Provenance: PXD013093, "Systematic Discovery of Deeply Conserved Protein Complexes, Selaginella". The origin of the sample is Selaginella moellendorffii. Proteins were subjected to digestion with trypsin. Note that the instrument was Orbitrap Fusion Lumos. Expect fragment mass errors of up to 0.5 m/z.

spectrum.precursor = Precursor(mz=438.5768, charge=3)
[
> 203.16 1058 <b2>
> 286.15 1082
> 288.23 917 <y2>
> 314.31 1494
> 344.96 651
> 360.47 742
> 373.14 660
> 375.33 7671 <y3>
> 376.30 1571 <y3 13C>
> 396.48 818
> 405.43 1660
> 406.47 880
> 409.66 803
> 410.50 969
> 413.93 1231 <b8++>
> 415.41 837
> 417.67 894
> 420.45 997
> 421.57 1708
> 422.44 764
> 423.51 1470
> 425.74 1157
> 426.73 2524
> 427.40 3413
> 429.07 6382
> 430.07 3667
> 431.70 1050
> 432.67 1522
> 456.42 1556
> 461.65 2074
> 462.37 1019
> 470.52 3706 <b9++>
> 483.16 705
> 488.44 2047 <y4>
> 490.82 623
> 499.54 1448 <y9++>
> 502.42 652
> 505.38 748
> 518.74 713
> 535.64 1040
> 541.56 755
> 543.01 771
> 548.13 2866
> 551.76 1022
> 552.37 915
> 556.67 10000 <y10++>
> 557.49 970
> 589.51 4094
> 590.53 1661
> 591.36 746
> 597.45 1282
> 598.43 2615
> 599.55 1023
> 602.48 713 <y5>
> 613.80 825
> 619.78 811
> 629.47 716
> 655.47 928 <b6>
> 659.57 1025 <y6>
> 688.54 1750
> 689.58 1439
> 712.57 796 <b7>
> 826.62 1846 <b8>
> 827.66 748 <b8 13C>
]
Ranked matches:
* SDNKPIGNISIR, probability 99%
Mods: none
Formula: C55H96N18O19
Calculated mass: 1312.7099 Da
Matched intensity: 34%
Backbone bonds with an ion: 7 of 11
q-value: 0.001